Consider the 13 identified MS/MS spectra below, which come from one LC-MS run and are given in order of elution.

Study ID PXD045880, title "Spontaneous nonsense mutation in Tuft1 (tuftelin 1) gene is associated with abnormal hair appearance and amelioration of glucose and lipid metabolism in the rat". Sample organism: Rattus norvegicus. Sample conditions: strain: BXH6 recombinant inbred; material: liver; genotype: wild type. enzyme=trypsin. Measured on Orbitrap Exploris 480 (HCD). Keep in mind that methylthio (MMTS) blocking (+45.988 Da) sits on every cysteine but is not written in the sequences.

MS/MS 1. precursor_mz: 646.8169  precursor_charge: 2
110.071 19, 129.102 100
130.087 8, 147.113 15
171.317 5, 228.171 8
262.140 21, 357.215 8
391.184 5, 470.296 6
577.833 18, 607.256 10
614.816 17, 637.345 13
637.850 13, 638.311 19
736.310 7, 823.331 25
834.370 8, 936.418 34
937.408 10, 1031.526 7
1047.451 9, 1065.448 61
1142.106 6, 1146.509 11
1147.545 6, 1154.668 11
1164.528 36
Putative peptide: KVELSESEEDK
Conf.: 99%
Mods: none
Bonds covered: 9 of 10
Neutral mass: 1291.619 Da
Peak labels: y1 147.113, y2 262.140, y3 391.184, y5 607.256, y6 736.310, y7 823.331, y8 936.418, y9 1065.448, y10 1164.528, b2 228.171, b3 357.215, b4 470.296, b10 1146.509, y1-H2O 129.102, y1-NH3 130.087, y9-H2O 1047.451, parent-NH3++ 638.311

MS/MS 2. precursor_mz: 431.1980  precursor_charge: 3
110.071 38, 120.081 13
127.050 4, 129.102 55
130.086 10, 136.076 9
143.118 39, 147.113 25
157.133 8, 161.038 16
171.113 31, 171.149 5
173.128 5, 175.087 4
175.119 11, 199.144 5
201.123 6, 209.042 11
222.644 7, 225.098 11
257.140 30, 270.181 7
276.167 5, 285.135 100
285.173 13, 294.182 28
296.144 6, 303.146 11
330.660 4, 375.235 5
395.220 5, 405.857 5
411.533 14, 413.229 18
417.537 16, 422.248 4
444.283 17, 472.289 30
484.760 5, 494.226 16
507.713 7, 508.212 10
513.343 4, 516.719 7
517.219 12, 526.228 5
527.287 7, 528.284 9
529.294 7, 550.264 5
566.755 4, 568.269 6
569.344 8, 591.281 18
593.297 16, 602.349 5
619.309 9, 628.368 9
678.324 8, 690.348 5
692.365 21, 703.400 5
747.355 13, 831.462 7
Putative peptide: SCSHQTSAPSLK
Conf.: 99%
Mods: only the fixed ones
Bonds covered: 7 of 11
Source protein: Ras-related GTP-binding protein (Rragc, A0ABK0LH83)
Position in protein: 410-421
Neutral mass: 1290.572 Da
Peak labels: y1 147.113, y4 444.283, y4++ 222.644, y6 602.349, y7 703.400, y8 831.462, y9++ 484.760, y10++ 528.284, y1-H2O 129.102, y1-NH3 130.086, a2 209.042, H immonium 110.071

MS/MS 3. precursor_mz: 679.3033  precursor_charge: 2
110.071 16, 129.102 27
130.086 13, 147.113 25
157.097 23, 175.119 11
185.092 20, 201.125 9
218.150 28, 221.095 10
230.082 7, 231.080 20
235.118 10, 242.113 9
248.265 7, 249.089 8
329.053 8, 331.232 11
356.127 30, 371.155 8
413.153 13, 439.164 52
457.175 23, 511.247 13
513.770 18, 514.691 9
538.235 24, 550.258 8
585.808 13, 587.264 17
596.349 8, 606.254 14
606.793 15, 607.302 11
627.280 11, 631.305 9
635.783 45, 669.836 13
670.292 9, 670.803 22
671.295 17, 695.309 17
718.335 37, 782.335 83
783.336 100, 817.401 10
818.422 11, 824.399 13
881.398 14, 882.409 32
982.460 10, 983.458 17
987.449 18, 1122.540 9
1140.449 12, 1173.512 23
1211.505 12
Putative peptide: SPGENCQHQLAK
Conf.: 99%
Mods: only the fixed ones
Bonds covered: 8 of 11
Neutral mass: 1356.592 Da
Peak labels: y1 147.113, y2 218.150, y3 331.232, y5 596.349, y8 987.449, y10 1173.512, y10++ 587.264, y11++ 635.783, b2 185.092, b3 242.113, b4 371.155, b10 1140.449, b11 1211.505, b11++ 606.254, y1-H2O 129.102, y1-NH3 130.086, y2-NH3 201.125, y11-NH3++ 627.280, a2 157.097, parent-H2O++ 670.292, H immonium 110.071

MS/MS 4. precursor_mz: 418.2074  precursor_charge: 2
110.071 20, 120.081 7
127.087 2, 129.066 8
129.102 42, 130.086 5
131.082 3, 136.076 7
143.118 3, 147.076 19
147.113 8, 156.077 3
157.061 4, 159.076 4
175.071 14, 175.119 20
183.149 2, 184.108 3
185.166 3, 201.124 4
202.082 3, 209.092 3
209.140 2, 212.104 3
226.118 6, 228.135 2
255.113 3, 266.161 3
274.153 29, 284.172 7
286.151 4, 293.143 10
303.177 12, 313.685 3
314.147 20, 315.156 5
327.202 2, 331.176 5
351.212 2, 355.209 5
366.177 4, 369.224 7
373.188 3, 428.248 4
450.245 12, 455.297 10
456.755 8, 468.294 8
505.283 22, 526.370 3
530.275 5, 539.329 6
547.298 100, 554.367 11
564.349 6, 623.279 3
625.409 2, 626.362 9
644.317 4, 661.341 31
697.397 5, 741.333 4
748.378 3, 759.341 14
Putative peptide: SSNPFQR
Conf.: 99%
Mods: none
Bonds covered: 6 of 6
Source protein: Cytochrome c oxidase copper chaperone COX11 (Cox11, D3ZNJ0)
Position in protein: 75-81
Neutral mass: 834.400 Da
Peak labels: y1 175.119, y2 303.177, y3 450.245, y4 547.298, y4++ 274.153, y5 661.341, y5++ 331.176, y6 748.378, b2 175.071, y2-NH3 286.151, y4-NH3 530.275, y5-NH3 644.317, y6-NH3++ 366.177, b2-H2O 157.061, a2 147.076, internal NP-CO 184.108, internal SN 202.082, internal NP 212.104, internal PFQ 373.188, F immonium 120.081

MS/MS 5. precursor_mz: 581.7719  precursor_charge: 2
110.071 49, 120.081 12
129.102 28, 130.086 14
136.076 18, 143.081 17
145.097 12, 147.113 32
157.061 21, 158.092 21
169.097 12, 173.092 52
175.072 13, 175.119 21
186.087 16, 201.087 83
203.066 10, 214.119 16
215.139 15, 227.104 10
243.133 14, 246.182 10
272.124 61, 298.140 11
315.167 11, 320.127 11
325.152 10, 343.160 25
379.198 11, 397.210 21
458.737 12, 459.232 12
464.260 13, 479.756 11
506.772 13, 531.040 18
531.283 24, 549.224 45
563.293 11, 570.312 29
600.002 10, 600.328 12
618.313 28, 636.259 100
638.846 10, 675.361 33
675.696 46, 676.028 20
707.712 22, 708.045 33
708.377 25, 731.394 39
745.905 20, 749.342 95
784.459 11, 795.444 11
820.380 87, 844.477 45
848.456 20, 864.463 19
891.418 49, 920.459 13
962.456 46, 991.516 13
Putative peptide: AEAAALSPQCR
Conf.: 99%
Mods: only the fixed ones
Bonds covered: 7 of 10
Source protein: Epithelial splicing regulatory protein 2 (Esrp2, B2RYJ8)
Position in protein: 77-87
Neutral mass: 1161.529 Da
Peak labels: y1 175.119, y4 549.224, y5 636.259, y6 749.342, y7 820.380, y8 891.418, y9 962.456, b2 201.087, b3 272.124, b4 343.160, y1-NH3 158.092, b4-H2O 325.152, a2 173.092, a4 315.167, internal AA 143.081, internal AAA 214.119
Another precursor seems to contribute: ATM[Oxidation]LIENVEK (2+), giving y1 147.113, b3 320.127, y5 618.313, y6 731.394, y7 844.477, y8 991.516

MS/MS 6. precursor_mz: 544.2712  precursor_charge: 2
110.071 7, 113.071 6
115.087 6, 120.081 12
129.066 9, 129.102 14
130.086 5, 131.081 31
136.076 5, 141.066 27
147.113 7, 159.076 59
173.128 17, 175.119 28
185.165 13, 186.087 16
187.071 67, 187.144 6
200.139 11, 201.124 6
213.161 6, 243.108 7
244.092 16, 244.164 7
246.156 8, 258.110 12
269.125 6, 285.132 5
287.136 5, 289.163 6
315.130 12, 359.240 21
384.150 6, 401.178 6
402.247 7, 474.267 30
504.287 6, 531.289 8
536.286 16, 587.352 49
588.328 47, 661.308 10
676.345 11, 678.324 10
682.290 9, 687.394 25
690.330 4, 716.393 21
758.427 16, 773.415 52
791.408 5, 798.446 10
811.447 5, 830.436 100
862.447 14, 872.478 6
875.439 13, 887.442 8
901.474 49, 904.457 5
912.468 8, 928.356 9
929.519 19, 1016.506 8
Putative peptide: ADAGGELDLAR
Conf.: 99%
Mods: none
Bonds covered: 10 of 10
Source protein: Acyl-coenzyme A thioesterase 2, mitochondrial (Acot2, O55171)
Position in protein: 95-105
Neutral mass: 1086.528 Da
Peak labels: y1 175.119, y2 246.156, y3 359.240, y4 474.267, y5 587.352, y6 716.393, y7 773.415, y8 830.436, y9 901.474, y10 1016.506, b2 187.071, b3 258.110, b4 315.130, a2 159.076, a4 287.136, internal AG 129.066, internal AGG 186.087, internal DAG 244.092

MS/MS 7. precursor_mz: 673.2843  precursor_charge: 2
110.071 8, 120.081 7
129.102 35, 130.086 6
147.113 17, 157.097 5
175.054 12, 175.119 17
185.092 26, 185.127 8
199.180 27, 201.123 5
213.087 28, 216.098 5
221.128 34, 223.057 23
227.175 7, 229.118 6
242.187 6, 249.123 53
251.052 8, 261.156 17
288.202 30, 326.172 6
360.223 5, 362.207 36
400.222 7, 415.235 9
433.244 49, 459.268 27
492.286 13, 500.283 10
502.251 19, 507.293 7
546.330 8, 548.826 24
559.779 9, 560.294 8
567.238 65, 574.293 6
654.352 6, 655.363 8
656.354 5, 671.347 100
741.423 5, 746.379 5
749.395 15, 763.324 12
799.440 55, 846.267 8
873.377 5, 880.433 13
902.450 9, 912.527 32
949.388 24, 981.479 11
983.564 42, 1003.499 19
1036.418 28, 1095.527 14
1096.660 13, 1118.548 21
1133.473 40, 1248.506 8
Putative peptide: TCNTMNQFVNK
Conf.: 90%
Mods: only the fixed ones
Bonds covered: 8 of 10
Source protein: COP9 signalosome complex subunit 6 (Cops6, A0ABK0L7E1)
Position in protein: 344-354
Neutral mass: 1344.554 Da
Peak labels: y1 147.113, y2 261.156, y3 360.223, y4 507.293, y6 749.395, y7 880.433, y8 981.479, y9 1095.527, b2 251.052, y1-H2O 129.102, y1-NH3 130.086, a2 223.057, F immonium 120.081
Another precursor seems to contribute: PDPSGECNPDLR (2+), giving y1 175.119, b2 213.087, y2 288.202, y4 500.283, y6 763.324, y8 949.388, y9 1036.418, y10 1133.473, y11 1248.506

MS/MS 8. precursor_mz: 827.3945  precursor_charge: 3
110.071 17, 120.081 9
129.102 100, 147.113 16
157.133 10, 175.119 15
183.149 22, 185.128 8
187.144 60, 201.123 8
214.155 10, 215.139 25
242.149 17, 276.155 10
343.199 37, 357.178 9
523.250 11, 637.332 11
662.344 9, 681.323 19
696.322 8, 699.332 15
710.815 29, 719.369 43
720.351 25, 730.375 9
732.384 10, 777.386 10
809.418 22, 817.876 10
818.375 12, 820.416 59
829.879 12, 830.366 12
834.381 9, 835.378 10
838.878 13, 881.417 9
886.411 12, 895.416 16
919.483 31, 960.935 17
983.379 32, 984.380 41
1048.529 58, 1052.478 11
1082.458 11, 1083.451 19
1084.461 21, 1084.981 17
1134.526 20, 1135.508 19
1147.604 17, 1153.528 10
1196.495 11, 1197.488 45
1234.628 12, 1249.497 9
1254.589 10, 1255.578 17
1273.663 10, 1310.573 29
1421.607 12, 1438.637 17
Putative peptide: ALKPPCDLSM[Oxidation]QSVEVTGTTEGVR
Conf.: 90%
Mods: oxidation on M10
Bonds covered: 9 of 22
Source protein: Long-chain-fatty-acid--CoA ligase 1 (Acsl1, P18163)
Position in protein: 50-72
Neutral mass: 2479.162 Da
Peak labels: y1 175.119, y6 662.344, y7 719.369, y8 820.416, y9 919.483, y10 1048.529, y11 1147.604, y12 1234.628, b2 185.128, b16++ 881.417, b22++ 1153.528, a2 157.133

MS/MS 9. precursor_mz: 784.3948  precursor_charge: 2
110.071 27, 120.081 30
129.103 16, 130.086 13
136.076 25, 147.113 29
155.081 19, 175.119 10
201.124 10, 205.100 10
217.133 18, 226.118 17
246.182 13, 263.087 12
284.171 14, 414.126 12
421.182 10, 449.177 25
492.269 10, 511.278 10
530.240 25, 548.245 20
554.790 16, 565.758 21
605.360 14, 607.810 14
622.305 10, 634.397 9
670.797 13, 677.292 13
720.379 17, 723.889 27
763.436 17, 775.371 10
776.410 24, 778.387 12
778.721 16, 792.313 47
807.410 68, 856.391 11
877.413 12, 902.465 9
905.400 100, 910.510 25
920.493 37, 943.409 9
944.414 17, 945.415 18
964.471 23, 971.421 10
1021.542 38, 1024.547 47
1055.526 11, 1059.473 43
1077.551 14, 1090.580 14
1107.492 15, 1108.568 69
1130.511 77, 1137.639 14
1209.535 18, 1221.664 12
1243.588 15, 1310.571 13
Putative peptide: SDGGNLNFEFQIVK
Conf.: 99%
Mods: none
Bonds covered: 8 of 13
Source protein: E3 SUMO-protein ligase RanBP2 (Ranbp2, A0A8I5YC36)
Position in protein: 1331-1344
Neutral mass: 1566.775 Da
Peak labels: y1 147.113, y2 246.182, y5 634.397, y6 763.436, y7 910.510, y8 1024.547, y9 1137.639, b11 1209.535, y1-H2O 129.103, y1-NH3 130.086, b5-NH3 414.126, F immonium 120.081

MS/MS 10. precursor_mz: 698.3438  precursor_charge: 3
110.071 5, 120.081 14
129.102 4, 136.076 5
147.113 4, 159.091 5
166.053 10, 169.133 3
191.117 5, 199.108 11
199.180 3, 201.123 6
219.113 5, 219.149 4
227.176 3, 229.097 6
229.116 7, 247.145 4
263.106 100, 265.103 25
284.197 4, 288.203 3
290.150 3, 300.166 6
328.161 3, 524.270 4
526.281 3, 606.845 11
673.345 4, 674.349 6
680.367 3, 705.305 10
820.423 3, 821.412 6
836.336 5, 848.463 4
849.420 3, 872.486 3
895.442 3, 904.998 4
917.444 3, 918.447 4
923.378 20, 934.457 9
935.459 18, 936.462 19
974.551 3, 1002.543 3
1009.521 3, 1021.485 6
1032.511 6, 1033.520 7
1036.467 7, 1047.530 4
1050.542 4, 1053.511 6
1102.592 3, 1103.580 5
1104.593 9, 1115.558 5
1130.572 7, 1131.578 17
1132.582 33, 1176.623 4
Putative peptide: GGNVLITDTWISMGQEDEK
Conf.: 90%
Mods: none
Bonds covered: 7 of 18
Source protein: Ornithine transcarbamylase, mitochondrial (Otc, P00481)
Position in protein: 256-274
Neutral mass: 2092.010 Da
Peak labels: y1 147.113, y6 705.305, y7 836.336, y8 923.378, y9 1036.467, b3 229.097, b4 328.161, y1-H2O 129.102, a4 300.166, W immonium 159.091

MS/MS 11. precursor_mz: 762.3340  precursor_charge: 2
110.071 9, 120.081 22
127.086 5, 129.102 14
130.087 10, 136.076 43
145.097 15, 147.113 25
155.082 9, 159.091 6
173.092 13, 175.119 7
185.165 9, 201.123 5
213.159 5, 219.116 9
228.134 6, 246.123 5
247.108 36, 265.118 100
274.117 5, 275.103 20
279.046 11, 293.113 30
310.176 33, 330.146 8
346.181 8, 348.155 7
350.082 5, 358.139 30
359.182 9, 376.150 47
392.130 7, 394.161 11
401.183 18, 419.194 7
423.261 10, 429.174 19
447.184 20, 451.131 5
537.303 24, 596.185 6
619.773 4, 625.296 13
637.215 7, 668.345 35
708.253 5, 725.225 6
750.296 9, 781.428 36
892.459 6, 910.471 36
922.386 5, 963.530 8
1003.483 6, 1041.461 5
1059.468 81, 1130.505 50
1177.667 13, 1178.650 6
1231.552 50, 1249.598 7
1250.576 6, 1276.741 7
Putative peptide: EYTACELMNIYK
Conf.: 99%
Mods: only the fixed ones
Bonds covered: 10 of 11
Neutral mass: 1522.653 Da
Peak labels: y1 147.113, y2 310.176, y3 423.261, y4 537.303, y5 668.345, y6 781.428, y7 910.471, y8 1059.468, y9 1130.505, y10 1231.552, b2 293.113, b3 394.161, y1-H2O 129.102, y1-NH3 130.087, y7-H2O 892.459, y8-H2O 1041.461, b2-H2O 275.103, b3-H2O 376.150, b4-H2O 447.184, b5-H2O 596.185, b6-H2O 725.225, a2 265.118, internal TA-CO 145.097, internal TA-H2O 155.082, internal TA 173.092, internal NI 228.134, internal CE 279.046, internal ACE 350.082, internal CEL 392.130, internal TACE 451.131, Y immonium 136.076

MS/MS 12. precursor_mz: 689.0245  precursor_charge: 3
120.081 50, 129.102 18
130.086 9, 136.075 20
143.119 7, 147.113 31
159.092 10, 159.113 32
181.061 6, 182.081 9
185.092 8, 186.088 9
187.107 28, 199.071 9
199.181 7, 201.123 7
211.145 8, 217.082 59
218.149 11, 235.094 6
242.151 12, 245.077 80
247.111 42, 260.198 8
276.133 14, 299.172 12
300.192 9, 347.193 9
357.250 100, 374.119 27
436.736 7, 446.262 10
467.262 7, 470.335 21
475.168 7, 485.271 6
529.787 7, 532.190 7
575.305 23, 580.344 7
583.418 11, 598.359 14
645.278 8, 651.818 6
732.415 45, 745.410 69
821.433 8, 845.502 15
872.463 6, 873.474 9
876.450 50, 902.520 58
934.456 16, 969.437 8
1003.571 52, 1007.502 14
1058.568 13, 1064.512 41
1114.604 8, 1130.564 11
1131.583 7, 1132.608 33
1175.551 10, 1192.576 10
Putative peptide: SVIQGLFQQGMMGIEVEAK
Conf.: 99%
Mods: none
Bonds covered: 13 of 18
Source protein: Short/branched chain specific acyl-CoA dehydrogenase, mitochondrial (Acadsb, P70584)
Position in protein: 92-110
Neutral mass: 2064.052 Da
Peak labels: y1 147.113, y2 218.149, y3 347.193, y4 446.262, y5 575.305, y8 876.450, y9 1007.502, y10 1064.512, y11 1192.576, b2 187.107, b3 300.192, b5 485.271, b6 598.359, b8 873.474, b10 1058.568, y1-H2O 129.102, y1-NH3 130.086, y2-NH3 201.123, y11-NH3 1175.551, y12-H2O++ 651.818, b5-H2O 467.262, b6-H2O 580.344, a2 159.113, internal IQG 299.172, F immonium 120.081
Another precursor seems to contribute: DEETGLCLLPLK (2+), giving b2 245.077, y2 260.198, y3 357.250, b3 374.119, y4 470.335, b4 475.168, b5 532.190, y5 583.418, b6 645.278, y6 732.415, y7 845.502, y8 902.520, y9 1003.571, y10 1132.608

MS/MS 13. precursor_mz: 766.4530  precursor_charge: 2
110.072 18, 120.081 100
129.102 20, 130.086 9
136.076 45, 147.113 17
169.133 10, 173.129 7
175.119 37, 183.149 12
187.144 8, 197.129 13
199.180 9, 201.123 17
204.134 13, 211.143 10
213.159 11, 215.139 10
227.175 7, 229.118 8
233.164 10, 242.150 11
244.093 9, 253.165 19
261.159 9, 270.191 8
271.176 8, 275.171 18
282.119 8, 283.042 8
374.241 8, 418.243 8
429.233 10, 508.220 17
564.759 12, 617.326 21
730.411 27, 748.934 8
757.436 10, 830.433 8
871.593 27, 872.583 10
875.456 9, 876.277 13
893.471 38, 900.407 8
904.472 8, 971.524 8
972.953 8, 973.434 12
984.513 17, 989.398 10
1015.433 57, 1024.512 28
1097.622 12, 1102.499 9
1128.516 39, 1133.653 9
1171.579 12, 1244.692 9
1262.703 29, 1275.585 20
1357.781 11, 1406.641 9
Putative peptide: LRECLPLIIFLR
Conf.: 99%
Mods: only the fixed ones
Bonds covered: 5 of 11
Source protein: Small ribosomal subunit protein eS4 (Rps4x, P62703)
Position in protein: 38-49
Neutral mass: 1530.891 Da
Peak labels: y1 175.119, y9 1133.653, y10 1262.703, b2 270.191, b9 1097.622, b10 1244.692, b11 1357.781, y2-NH3 271.176, y3-NH3 418.243, b2-NH3 253.165, parent-H2O++ 757.436, F immonium 120.081
Another precursor seems to contribute: DGTTHSTSLDLFMYLNEVAGK (3+), giving y1 147.113, y2 204.134, y3 275.171, y4 374.241, y6 617.326, y7 730.411, y8 893.471, b9 900.407, b10 1015.433, y9 1024.512, b11 1128.516, y10 1171.579, b12 1275.585